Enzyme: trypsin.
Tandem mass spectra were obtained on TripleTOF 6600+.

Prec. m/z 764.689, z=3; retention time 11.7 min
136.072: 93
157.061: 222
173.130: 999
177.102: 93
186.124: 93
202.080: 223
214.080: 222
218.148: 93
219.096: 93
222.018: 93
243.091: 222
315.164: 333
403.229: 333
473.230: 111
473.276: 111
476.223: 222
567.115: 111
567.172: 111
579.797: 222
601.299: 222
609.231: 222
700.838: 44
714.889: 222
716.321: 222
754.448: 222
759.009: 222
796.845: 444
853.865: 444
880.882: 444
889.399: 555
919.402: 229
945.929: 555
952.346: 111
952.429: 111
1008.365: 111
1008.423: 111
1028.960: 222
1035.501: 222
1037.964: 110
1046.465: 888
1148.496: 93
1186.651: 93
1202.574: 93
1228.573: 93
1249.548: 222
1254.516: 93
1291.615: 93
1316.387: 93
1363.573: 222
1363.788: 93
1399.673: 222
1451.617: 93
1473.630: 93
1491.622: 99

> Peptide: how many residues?
Peptide length = 21 residues.

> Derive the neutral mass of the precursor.
2291.045 Da, the result of (m/z minus 1.00728) times 3.

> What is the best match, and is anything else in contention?
1. SISNLANTQNTNDYESHAANK [98%]

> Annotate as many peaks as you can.
403.229: y4
1148.496: y10
1249.548: y11
1363.573: y12
1491.622: y13
796.845: y14^2
853.865: y15^2
889.399: y16^2
945.929: y17^2
1046.465: y19^2
315.164: y3-NH3
1473.630: y13-H2O
880.882: y16-NH3^2
1037.964: y19-NH3^2
173.130: a2
759.009: prec-NH3^3
202.080: int. SN